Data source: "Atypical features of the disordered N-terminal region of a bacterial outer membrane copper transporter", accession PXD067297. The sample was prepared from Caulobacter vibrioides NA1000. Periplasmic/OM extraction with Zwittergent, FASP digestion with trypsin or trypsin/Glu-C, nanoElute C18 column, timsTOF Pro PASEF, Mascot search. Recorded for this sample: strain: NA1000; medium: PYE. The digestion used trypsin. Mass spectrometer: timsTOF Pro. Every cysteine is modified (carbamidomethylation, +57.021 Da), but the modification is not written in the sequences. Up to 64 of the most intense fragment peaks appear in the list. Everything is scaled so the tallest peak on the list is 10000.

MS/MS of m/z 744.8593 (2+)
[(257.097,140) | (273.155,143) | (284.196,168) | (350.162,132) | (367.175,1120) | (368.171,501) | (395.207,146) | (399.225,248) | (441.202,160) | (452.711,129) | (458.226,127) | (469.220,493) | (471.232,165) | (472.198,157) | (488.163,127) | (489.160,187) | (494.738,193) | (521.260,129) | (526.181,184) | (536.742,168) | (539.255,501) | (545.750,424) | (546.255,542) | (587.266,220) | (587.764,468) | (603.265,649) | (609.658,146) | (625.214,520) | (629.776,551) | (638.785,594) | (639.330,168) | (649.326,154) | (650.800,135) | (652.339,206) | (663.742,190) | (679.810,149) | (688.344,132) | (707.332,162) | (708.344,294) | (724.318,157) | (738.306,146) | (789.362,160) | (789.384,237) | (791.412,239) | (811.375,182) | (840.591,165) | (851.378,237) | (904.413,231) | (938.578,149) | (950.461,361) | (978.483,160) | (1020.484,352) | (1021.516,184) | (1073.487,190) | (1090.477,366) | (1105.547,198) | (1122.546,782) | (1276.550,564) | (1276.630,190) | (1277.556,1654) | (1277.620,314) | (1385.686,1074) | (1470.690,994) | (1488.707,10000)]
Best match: LVADADDHLATPGHG, near certain, 99%
Mods: none; Molecular formula: C63H97N19O23; Mass error: +2.4 ppm; Matched intensity: 61%; Bond coverage: 10 of 14; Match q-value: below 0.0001; Protein's organism: Caulobacter vibrioides; Stretches of unproven order: L1-V2, A5-D6, A10-T11, P12-G13
Marked peaks:
[(257.097,140) "unknown" | (273.155,143) "unknown" | (284.196,168) "b3" | (350.162,132) "unknown" | (367.175,1120) "y4" | (368.171,501) "unknown" | (395.207,146) "y8²⁺" | (399.225,248) "b4" | (441.202,160) "unknown" | (452.711,129) "y9²⁺" | (458.226,127) "unknown" | (469.220,493) "unknown" | (471.232,165) "unknown" | (472.198,157) "unknown" | (488.163,127) "unknown" | (489.160,187) "unknown" | (494.738,193) "unknown" | (521.260,129) "unknown" | (526.181,184) "unknown" | (536.742,168) "y11-H2O²⁺" | (539.255,501) "y6" | (545.750,424) "y11²⁺" | (546.255,542) "y11²⁺ iso1" | (587.266,220) "unknown" | (587.764,468) "unknown" | (603.265,649) "y12²⁺" | (609.658,146) "unknown" | (625.214,520) "unknown" | (629.776,551) "y13-H2O²⁺" | (638.785,594) "y13²⁺" | (639.330,168) "unknown" | (649.326,154) "unknown" | (650.800,135) "unknown" | (652.339,206) "y7" | (663.742,190) "unknown" | (679.810,149) "unknown" | (688.344,132) "unknown" | (707.332,162) "b14²⁺" | (708.344,294) "unknown" | (724.318,157) "unknown" | (738.306,146) "unknown" | (789.362,160) "unknown" | (789.384,237) "y8" | (791.412,239) "unknown" | (811.375,182) "unknown" | (840.591,165) "unknown" | (851.378,237) "unknown" | (904.413,231) "y9" | (938.578,149) "unknown" | (950.461,361) "b9" | (978.483,160) "unknown" | (1020.484,352) "unknown" | (1021.516,184) "unknown" | (1073.487,190) "unknown" | (1090.477,366) "y11" | (1105.547,198) "unknown" | (1122.546,782) "b11" | (1276.550,564) "y13" | (1276.630,190) "b13" | (1277.556,1654) "unknown" | (1277.620,314) "unknown" | (1385.686,1074) "unknown" | (1470.690,994) "unknown" | (1488.707,10000) "parent"]